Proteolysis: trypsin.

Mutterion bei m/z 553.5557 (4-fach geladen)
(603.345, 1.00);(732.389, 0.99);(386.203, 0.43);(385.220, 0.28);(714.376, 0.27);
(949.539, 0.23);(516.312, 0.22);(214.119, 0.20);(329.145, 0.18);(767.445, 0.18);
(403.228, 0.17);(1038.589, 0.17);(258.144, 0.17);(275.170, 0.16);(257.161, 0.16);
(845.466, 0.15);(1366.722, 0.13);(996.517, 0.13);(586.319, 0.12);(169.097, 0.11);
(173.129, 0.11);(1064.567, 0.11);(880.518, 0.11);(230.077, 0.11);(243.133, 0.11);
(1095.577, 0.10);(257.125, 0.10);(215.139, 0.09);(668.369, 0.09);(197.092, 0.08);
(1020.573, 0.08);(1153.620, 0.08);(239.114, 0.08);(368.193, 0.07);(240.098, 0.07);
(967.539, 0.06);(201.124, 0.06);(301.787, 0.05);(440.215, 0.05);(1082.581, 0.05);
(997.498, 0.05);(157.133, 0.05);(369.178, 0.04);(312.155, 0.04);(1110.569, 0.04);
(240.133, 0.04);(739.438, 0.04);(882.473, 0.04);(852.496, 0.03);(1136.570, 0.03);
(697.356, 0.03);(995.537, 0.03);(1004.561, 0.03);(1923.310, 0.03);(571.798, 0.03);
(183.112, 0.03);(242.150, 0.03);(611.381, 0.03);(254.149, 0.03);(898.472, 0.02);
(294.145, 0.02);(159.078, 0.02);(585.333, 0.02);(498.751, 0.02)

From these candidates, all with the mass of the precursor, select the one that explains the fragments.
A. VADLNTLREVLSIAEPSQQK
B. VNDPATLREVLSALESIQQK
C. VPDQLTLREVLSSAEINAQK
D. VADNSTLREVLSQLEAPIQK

Answer B: VNDPATLREVLSALESIQQK.

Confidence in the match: 0.99
Fragment matches: y2 +QK 275.170, y3 +Q 403.228, y4 +I 516.312, y5 +S 603.345, y6 +E 732.389, y7 +L 845.466, b2 +VN 214.119, b3 +D 329.145, b9 996.517, b9++ 498.751, b10 +V 1095.577, b13 +LSA 1366.722, y2-H2O 257.161, y2-NH3 258.144, y3-H2O 385.220, y3-NH3 386.203, y5-H2O 585.333, y5-NH3 586.319, y6-H2O 714.376, b2-NH3 197.092, SA internal 159.078, PA internal 169.097, LS-CO internal 173.129, LS-H2O internal 183.112, LS internal 201.124, TL internal 215.139, ND internal 230.077, IQ internal 242.150, LE internal 243.133, QQ internal 257.125, PATLRE internal 668.369